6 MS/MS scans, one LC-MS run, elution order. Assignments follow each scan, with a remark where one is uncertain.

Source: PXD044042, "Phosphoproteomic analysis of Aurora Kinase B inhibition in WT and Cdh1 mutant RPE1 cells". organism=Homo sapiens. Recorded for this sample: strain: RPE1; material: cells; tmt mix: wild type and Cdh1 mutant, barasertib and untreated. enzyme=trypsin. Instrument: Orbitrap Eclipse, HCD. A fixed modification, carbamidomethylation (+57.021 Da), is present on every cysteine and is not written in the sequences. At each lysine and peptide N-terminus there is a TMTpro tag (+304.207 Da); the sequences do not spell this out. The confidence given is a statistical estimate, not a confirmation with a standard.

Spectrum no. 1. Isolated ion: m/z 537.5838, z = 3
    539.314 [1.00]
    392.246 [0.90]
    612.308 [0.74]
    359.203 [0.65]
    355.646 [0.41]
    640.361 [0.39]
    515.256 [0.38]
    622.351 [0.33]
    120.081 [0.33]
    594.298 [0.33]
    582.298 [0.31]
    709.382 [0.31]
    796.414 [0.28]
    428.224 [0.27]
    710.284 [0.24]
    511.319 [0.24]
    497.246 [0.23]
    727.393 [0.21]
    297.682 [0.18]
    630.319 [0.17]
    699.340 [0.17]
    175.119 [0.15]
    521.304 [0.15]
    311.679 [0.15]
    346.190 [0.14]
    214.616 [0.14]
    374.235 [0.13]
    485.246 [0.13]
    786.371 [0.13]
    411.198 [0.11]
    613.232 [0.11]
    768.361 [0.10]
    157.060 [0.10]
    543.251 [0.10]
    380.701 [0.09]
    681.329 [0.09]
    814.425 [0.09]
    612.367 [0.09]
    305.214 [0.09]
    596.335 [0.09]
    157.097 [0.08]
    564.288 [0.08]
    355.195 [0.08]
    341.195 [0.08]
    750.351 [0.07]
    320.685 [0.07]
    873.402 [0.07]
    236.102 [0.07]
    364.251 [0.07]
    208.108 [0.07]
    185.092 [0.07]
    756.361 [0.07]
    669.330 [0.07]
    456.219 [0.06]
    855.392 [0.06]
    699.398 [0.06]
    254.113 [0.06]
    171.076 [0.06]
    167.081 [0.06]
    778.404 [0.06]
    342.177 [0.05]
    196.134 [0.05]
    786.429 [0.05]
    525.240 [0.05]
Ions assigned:
y1 +R	175.12
y3 +PS	359.20
y5 +SS(ph)	613.23
y6 +P	710.28
y6²⁺	355.65
b1 +S	392.25
b2 +F	539.31
b3 +T	640.36
b4 +S	727.39
b5 +S	814.43
y3-H2O	341.20
y3-NH3	342.18
y4-H3PO4	428.22
y4-H3PO4²⁺	214.62
y5-H3PO4	515.26
y6-H3PO4	612.31
y7-H3PO4	699.34
y8-H3PO4	786.37
y9-H3PO4	873.40
b2-H2O	521.30
b3-H2O	622.35
b4-H2O	709.38
b5-H2O	796.41
a1	364.25
a2	511.32
a3	612.37
a4	699.40
a5	786.43
int SP-CO	157.10
int SP-H2O	167.08
int SP	185.09
immonium F	120.08
intact tag	305.21
Best candidate: SFTSSSPSS(ph)PSR, 98%
PTMs: phosphorylation on S9; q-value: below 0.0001; Stretches of unproven order: S8-S9, P10-S11

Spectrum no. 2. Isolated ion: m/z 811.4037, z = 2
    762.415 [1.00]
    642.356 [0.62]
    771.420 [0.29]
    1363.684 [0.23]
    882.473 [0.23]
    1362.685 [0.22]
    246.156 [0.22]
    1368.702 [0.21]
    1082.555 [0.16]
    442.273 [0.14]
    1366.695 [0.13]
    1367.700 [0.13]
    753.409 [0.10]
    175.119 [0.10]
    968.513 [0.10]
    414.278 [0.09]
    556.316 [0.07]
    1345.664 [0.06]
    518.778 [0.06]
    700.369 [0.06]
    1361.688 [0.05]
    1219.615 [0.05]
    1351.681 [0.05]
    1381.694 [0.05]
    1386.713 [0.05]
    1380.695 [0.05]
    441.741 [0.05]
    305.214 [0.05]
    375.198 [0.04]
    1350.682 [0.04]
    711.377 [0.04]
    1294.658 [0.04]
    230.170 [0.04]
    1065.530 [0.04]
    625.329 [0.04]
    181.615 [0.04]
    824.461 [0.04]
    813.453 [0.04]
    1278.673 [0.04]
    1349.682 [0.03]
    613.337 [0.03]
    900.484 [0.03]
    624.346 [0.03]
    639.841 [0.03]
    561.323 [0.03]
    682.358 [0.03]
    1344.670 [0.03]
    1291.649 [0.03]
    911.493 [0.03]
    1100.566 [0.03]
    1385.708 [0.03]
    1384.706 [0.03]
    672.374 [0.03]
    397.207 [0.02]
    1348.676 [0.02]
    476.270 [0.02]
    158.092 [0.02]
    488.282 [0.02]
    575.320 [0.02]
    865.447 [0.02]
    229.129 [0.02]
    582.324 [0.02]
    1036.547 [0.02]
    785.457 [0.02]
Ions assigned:
y1 +R	175.12
y2 +A	246.16
y3 +E	375.20
y4 +L	488.28
y6 +PG	642.36
b1 +H	442.27
b2 +N	556.32
b3 +G	613.34
b4 +S	700.37
b5 +L	813.45
y1-NH3	158.09
y2-NH3	229.13
y6-H2O	624.35
y6-NH3	625.33
y7-H3PO4	711.38
y8-H3PO4	824.46
y9-H3PO4	911.49
y10-H3PO4	968.51
y11-H3PO4	1082.56
b4-H2O	682.36
b6-H3PO4	882.47
b6-H3PO4²⁺	441.74
b8-H3PO4	1036.55
b8-H3PO4²⁺	518.78
b9-H3PO4²⁺	575.32
b10-H3PO4	1278.67
b10-H3PO4²⁺	639.84
a1	414.28
a4	672.37
a5	785.46
p-H3PO4²⁺	762.42
int PGLE	397.21
intact tag	305.21
Best candidate: HNGSLS(ph)PGLEAR, 99%
PTMs: phosphorylation on S6; Stretches of unproven order: P7-G8

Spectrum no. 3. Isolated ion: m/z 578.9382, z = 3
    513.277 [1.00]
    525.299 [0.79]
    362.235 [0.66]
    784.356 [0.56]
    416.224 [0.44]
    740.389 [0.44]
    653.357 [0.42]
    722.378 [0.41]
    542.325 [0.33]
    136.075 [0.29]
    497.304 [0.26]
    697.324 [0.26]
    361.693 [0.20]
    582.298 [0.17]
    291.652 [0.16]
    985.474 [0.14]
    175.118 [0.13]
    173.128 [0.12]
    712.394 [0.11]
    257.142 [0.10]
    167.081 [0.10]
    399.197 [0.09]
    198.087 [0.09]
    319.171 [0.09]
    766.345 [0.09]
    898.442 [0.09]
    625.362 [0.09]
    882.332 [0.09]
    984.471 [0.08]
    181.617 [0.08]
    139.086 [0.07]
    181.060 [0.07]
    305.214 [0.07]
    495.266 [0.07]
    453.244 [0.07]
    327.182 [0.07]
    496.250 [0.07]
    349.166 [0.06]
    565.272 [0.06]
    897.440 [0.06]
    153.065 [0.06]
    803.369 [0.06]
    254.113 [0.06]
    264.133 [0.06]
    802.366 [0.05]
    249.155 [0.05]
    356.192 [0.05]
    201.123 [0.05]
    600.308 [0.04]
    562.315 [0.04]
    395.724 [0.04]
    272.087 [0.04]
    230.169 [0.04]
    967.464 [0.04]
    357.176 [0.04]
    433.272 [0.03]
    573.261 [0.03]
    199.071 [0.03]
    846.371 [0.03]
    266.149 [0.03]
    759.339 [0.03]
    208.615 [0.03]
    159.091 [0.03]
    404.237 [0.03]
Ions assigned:
y1 +R	175.12
y3 +GS	319.17
y4 +P	416.22
y4²⁺	208.62
y5 +P	513.28
y5²⁺	257.14
y8 +SDS(ph)	882.33
b1 +G	362.24
b2 +Y	525.30
b3 +Q	653.36
b4 +S	740.39
y4-NH3	399.20
y5-H2O	495.27
y5-NH3	496.25
y6-H3PO4	582.30
y6-H3PO4²⁺	291.65
y7-H3PO4	697.32
y7-H3PO4²⁺	349.17
y8-H3PO4	784.36
y9-H3PO4	897.44
y10-H3PO4	984.47
b4-H2O	722.38
a2	497.30
a3	625.36
a4	712.39
p-NH3³⁺	573.26
int SL-CO	173.13
int SL	201.12
immonium Y	136.08
intact tag	305.21
Best candidate: GYQSLSDS(ph)PPGSR, 99%
PTMs: phosphorylation on S8; Stretches of unproven order: S6-S8, G11-S12

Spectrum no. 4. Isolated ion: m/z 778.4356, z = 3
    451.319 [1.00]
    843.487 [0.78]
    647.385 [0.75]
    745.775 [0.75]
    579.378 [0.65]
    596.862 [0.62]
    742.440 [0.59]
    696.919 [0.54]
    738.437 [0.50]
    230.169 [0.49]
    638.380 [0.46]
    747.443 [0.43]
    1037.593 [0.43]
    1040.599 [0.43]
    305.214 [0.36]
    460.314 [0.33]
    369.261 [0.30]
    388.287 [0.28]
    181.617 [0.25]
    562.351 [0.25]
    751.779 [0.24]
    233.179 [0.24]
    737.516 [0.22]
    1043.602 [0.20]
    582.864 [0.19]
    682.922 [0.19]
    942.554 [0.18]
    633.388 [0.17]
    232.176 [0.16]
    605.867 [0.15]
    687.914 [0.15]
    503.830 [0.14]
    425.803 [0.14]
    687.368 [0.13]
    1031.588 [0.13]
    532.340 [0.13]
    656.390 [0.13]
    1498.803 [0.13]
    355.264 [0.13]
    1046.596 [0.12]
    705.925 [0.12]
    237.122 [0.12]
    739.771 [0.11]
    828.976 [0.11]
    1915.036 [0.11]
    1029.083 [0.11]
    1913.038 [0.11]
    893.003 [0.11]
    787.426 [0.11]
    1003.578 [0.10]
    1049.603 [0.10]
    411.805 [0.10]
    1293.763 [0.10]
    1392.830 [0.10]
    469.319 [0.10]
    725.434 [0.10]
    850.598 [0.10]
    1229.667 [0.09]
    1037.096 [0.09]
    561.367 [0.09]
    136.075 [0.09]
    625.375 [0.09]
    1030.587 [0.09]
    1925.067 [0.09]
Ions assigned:
y1 +K	451.32
y2 +Q	579.38
y3 +Y	742.44
y4 +T	843.49
y5 +V	942.55
y6 +T	1043.60
y8 +GE	1229.67
b1 +K	737.52
b1²⁺	369.26
b2 +L	850.60
b2²⁺	425.80
y2-H2O	561.37
y2-NH3	562.35
y11-H3PO4	1498.80
b3-H3PO4²⁺	460.31
b4-H3PO4²⁺	503.83
b5-H3PO4²⁺	532.34
b6-H3PO4²⁺	596.86
b7-H3PO4	1293.76
b7-H3PO4²⁺	647.39
b7-H2O²⁺	687.37
b8-H3PO4	1392.83
b8-H3PO4²⁺	696.92
b9-H3PO4²⁺	747.44
b9-H2O²⁺	787.43
b10-H3PO4²⁺	828.98
b11-H3PO4²⁺	893.00
p-H3PO4³⁺	745.78
immonium Y	136.08
intact tag	305.21
Best candidate: KLS(ph)SGETVTYQK, 55%; KLSS(ph)GETVTYQK, 45%
Same sequence; the site is what is uncertain.

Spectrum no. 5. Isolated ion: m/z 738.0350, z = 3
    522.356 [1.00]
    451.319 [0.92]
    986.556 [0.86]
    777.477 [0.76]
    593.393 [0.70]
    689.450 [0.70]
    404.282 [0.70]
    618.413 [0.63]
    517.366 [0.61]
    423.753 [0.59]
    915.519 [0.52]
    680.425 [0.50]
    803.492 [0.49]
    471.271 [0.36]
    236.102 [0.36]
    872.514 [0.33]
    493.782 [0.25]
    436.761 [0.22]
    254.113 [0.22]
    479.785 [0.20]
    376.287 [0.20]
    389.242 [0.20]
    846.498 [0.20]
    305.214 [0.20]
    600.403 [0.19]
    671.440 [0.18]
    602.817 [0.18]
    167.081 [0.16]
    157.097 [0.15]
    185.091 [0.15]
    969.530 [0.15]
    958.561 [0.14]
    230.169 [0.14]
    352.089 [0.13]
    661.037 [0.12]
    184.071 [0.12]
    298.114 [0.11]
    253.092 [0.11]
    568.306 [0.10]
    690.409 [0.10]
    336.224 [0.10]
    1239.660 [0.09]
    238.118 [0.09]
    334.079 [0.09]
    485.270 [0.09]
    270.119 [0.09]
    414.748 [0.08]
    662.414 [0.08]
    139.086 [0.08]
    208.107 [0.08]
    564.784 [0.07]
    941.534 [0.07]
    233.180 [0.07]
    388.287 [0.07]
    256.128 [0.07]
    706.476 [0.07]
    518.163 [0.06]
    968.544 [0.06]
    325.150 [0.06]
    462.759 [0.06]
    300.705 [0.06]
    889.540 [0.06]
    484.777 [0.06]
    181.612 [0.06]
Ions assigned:
y1 +K	451.32
y2 +A	522.36
y3 +A	593.39
y4 +S	680.43
y5 +P	777.48
y5²⁺	389.24
y8²⁺ +PSS(ph)	564.78
b1 +V	404.28
b2 +L	517.37
b3 +T	618.41
b4 +A	689.45
b5 +N	803.49
y4-H2O	662.41
y6-H3PO4	846.50
y6-H3PO4²⁺	423.75
b3-H2O	600.40
b4-H2O	671.44
b6-H3PO4	872.51
b7-H3PO4	986.56
a1	376.29
int PS-CO	157.10
int PS-H2O	167.08
int PS	185.09
int PSA-H2O	238.12
int PSA	256.13
int PSS(ph)-H2O	334.08
int PSS(ph)	352.09
intact tag	305.21
Best candidate: VLTANS(ph)NPSS(ph)PSAAK, 95%
PTMs: phosphorylation on S6 and phosphorylation on S10; Stretches of unproven order: S6-N7, P8-S10

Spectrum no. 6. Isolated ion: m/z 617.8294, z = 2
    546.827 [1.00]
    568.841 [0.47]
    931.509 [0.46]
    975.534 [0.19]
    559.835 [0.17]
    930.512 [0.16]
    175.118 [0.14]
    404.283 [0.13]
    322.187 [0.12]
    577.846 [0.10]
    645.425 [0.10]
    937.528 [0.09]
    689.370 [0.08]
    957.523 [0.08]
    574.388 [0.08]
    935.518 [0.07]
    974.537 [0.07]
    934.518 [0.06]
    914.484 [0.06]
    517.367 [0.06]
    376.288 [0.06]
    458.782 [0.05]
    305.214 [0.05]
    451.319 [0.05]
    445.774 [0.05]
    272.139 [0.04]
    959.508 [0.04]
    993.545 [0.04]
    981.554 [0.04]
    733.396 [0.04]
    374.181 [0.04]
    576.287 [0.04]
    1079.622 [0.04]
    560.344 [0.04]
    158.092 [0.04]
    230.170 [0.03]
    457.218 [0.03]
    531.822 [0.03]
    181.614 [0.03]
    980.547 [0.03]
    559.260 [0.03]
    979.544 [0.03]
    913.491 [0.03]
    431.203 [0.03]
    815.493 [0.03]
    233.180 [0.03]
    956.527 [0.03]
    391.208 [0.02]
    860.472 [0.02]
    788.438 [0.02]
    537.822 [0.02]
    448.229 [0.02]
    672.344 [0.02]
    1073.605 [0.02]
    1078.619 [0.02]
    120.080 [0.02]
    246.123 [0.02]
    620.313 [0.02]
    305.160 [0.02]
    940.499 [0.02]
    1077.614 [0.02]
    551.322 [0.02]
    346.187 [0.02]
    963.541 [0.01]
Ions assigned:
y1 +R	175.12
y2 +F	322.19
b1 +V	404.28
b2 +L	517.37
b3 +G	574.39
b4 +A	645.43
y1-NH3	158.09
y2-NH3	305.16
y3-H3PO4	391.21
y6-H3PO4	620.31
y7-H3PO4	733.40
b6-H3PO4	815.49
a1	376.29
p-H3PO4²⁺	568.84
immonium F	120.08
intact tag	305.21
Best candidate: VLGATS(ph)FR, 95%; VLGAT(ph)SFR, 5%
Same sequence; the site is what is uncertain.
PTMs: phosphorylation on S6; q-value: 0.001; Stretches of unproven order: T5-S6